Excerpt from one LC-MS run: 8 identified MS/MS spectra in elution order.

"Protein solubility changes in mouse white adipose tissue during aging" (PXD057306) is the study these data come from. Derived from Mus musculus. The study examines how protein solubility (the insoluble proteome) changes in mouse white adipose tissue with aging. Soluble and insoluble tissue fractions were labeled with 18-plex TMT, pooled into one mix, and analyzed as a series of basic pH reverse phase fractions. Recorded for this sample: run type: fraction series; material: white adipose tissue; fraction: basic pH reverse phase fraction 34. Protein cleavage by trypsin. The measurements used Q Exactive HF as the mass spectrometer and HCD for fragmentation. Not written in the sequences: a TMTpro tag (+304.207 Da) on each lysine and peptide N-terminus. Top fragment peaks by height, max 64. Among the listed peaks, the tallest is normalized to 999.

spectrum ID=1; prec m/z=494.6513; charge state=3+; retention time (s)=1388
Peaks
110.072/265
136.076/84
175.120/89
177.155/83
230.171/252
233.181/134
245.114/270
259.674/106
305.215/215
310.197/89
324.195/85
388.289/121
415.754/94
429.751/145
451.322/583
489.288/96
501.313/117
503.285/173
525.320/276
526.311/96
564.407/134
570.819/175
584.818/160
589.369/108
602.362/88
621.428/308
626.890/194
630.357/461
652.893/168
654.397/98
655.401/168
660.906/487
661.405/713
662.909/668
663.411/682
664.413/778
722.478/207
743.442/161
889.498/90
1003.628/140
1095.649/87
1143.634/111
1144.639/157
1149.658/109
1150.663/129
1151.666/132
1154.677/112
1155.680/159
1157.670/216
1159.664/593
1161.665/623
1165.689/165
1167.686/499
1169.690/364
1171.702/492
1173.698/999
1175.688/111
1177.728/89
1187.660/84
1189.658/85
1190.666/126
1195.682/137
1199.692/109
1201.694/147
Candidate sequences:
1. GRELTGLK (prob. 0.90)
What each peak is: b2 2+ (259.674), tag ion (305.215), b3 2+ (324.195), y1 (451.322), b2-NH3 (501.313), y2 (564.407), y3 (621.428), b3-NH3 (630.357), y4 (722.478), b4-NH3 (743.442)

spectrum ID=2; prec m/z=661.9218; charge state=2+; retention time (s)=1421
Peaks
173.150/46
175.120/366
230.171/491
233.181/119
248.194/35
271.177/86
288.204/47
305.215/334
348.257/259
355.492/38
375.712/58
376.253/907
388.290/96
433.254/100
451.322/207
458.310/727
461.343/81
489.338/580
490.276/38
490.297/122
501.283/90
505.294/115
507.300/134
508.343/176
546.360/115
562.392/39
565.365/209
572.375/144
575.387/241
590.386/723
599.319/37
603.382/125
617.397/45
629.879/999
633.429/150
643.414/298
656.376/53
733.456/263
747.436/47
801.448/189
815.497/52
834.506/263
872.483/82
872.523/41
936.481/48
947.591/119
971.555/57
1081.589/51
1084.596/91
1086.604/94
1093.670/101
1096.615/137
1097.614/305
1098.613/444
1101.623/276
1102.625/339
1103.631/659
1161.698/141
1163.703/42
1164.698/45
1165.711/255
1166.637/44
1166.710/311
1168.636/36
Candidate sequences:
1. ALTAPGGK (prob. 0.98)
What each peak is: tag ion (305.215), a1 (348.257), b1 (376.253), y1 (451.322), a2 (461.343), b2 (489.338), y2 (508.343), a3 (562.392), y3 (565.365), b3-H2O (572.375), b3 (590.386), b4-H2O (643.414), y5 (733.456), b6 (815.497), y6 (834.506), b7 (872.523), y7 (947.591)

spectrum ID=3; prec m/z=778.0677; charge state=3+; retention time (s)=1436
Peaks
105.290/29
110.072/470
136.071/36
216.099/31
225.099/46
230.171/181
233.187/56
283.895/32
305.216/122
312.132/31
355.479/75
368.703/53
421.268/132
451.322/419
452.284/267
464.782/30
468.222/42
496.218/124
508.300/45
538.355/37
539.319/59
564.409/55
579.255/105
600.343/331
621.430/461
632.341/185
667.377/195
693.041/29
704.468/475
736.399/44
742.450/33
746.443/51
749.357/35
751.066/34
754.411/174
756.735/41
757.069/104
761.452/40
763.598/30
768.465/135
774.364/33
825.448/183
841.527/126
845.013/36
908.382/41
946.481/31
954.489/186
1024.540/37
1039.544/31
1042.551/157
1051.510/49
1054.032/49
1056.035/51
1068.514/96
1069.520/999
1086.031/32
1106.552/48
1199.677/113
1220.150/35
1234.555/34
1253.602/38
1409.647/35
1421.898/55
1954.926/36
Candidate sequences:
1. FSQSAEDPSSSHM(+15.99)GIK (prob. 0.99)
What each peak is: imm(H) (110.072), int(SQ) (216.099), int(SH) (225.099), tag ion (305.216), int(SSH) (312.132), y1 (451.322), b1 (452.284), int(PSSSH) (496.218), b2 (539.319), y2 (564.409), y9-CH4SO 2+ (600.343), y3 (621.430), y9 2+ (632.341), b3 (667.377), y4-CH4SO (704.468), b4-H2O (736.399), b4 (754.411), parent-CH4SO 3+ (756.735), parent-CH4SO 3+ 13C (757.069), y4 (768.465), b5 (825.448), y5-CH4SO (841.527), b6 (954.489), b7-H2O (1051.510), b7 (1069.520), y9-CH4SO (1199.677), b9 (1253.602), b11-H2O (1409.647)

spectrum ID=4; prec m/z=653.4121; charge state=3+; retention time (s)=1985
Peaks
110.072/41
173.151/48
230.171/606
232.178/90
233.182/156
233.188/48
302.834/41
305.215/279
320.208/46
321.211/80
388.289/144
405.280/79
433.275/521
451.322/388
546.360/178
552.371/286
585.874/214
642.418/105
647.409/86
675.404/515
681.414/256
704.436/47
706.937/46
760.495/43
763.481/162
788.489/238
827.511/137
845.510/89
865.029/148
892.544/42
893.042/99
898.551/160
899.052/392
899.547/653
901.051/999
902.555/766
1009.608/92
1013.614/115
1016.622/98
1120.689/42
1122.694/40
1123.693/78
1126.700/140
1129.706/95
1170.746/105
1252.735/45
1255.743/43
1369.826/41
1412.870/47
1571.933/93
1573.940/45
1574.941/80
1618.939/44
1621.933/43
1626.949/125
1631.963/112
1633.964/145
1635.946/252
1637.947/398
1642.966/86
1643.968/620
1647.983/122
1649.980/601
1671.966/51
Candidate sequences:
1. QLELGKETK (prob. 0.99)
What each peak is: tag ion (305.215), a1 (405.280), b1 (433.275), y1 (451.322), b2 (546.360), y2 (552.371), y5 2+ (585.874), y6 2+ (642.418), parent-H2O 3+ (647.409), b3 (675.404), y3 (681.414), y7 2+ (706.937), a4 (760.495), y8 2+ (763.481), b4 (788.489), b5 (845.510), y5 (1170.746), y7 (1412.870)

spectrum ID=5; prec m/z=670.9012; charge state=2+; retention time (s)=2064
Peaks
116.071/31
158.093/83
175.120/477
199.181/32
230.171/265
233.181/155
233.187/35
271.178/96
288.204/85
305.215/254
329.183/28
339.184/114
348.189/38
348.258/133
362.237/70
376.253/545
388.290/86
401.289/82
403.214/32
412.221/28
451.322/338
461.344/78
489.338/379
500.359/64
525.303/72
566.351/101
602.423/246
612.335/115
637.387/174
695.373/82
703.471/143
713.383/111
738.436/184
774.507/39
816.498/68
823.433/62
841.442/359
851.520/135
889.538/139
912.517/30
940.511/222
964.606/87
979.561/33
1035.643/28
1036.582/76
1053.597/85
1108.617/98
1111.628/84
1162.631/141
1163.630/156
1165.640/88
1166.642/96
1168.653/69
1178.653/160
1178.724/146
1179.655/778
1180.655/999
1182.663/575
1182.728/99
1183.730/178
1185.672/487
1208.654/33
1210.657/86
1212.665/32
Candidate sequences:
1. GYSTQVLLR (prob. 0.99)
What each peak is: y1-NH3 (158.093), y1 (175.120), y2-NH3 (271.178), y2 (288.204), tag ion (305.215), int(TQV) (329.183), b1 (362.237), y3 (401.289), y4 (500.359), b2 (525.303), b3 (612.335), b4-H2O (695.373), b4 (713.383), y7 (816.498), b5-H2O (823.433), b5 (841.442), a6 (912.517), b6 (940.511), y8 (979.561), b7 (1053.597)

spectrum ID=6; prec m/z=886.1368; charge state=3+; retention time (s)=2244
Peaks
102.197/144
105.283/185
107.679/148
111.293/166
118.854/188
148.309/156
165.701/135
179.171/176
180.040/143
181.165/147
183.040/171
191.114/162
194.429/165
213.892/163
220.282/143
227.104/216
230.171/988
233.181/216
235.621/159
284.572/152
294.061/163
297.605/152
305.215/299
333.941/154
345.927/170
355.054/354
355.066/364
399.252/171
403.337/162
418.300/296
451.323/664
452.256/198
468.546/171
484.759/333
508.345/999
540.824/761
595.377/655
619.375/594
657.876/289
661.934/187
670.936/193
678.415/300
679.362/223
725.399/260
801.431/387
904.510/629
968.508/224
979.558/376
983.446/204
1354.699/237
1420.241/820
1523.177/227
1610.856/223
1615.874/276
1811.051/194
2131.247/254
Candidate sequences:
1. MKPDFSSAESPEM(+15.99)SGK (prob. 0.90)
What each peak is: tag ion (305.215), y1 (451.323), y6 2+ (484.759), y2 (508.345), b4 2+ (540.824), y3 (595.377), b6 2+ (657.876), y4-CH4SO (678.415), b9 2+ (801.431), y6-CH4SO (904.510), y6 (968.508)

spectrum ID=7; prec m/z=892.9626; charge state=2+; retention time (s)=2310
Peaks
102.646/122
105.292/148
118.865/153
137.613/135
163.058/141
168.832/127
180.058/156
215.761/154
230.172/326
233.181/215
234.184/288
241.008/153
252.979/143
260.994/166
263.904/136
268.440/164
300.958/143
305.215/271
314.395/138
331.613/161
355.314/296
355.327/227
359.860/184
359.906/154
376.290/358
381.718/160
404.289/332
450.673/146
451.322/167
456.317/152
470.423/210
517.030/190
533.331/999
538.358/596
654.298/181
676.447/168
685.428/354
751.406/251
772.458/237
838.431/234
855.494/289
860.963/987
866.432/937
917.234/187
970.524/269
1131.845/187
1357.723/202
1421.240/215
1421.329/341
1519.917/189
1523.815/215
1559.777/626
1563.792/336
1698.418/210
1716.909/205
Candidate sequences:
1. VEMSDM(+15.99)SFSK (prob. 0.99)
What each peak is: tag ion (305.215), a1 (376.290), b1 (404.289), y1 (451.322), b2 (533.331), y2 (538.358), y3 (685.428), b4 (751.406), y4 (772.458), y5-CH4SO (855.494), parent-CH4SO 2+ (860.963), b5 (866.432), y6-CH4SO (970.524)

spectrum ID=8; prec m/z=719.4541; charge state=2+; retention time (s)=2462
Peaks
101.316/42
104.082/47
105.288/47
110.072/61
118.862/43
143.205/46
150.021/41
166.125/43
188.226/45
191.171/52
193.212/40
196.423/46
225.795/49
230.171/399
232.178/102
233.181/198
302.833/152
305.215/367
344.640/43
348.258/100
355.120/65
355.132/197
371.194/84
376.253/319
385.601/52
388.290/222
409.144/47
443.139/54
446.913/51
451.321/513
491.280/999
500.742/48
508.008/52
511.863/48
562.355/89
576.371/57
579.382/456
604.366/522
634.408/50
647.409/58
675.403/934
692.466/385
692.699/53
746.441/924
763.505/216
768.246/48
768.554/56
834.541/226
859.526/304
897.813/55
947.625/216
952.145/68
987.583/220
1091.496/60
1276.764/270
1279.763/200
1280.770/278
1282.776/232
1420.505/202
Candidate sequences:
1. ADLAALQK (prob. 0.99)
What each peak is: tag ion (305.215), a1 (348.258), int(DLAA) (371.194), b1 (376.253), y1 (451.321), b2 (491.280), y2-NH3 (562.355), a3 (576.371), y2 (579.382), b3 (604.366), a4 (647.409), b4 (675.403), y3 (692.466), b5 (746.441), y4 (763.505), y5 (834.541), b6 (859.526), y6 (947.625), b7 (987.583)